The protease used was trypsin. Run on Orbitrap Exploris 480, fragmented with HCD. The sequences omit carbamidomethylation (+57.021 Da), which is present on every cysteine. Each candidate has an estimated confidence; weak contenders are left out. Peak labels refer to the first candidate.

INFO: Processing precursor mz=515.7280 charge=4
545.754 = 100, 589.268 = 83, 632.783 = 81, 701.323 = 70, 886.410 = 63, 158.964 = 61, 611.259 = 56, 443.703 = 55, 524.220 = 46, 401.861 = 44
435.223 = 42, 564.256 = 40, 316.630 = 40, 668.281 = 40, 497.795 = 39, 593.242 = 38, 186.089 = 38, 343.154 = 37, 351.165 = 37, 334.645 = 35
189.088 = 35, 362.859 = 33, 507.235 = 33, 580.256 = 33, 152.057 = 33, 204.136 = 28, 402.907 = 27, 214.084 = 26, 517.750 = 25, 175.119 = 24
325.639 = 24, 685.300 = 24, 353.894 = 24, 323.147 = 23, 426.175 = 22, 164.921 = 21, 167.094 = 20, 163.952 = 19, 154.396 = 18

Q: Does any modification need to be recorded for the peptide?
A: No modification to report.

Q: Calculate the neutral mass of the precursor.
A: The neutral mass is 2058.883 Da, from (m/z − 1.00728) × 4.

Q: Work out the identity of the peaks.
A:
* 204.136 = y2
* 435.223 = y5
* 564.256 = y6
* 701.323 = y7
* 351.165 = y7++
* 886.410 = y9
* 443.703 = y9++
* 545.754 = y11++
* 589.268 = y12++
* 632.783 = y13++
* 186.089 = b2
* 323.147 = b3
* 524.220 = b6
* 611.259 = b7
* 668.281 = b8
* 334.645 = b8++
* 580.256 = y12-H2O++
* 593.242 = b7-H2O
* 325.639 = b8-H2O++

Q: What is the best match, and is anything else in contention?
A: GQHGSGSGQSSGFGQHESGSGK
Probability: 0.99

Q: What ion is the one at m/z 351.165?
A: m/z 351.165 corresponds to y7++, i.e. the last 7 residues (HESGSGK), charge 2+.

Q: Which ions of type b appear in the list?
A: b2, b3, b6, b7 and b8.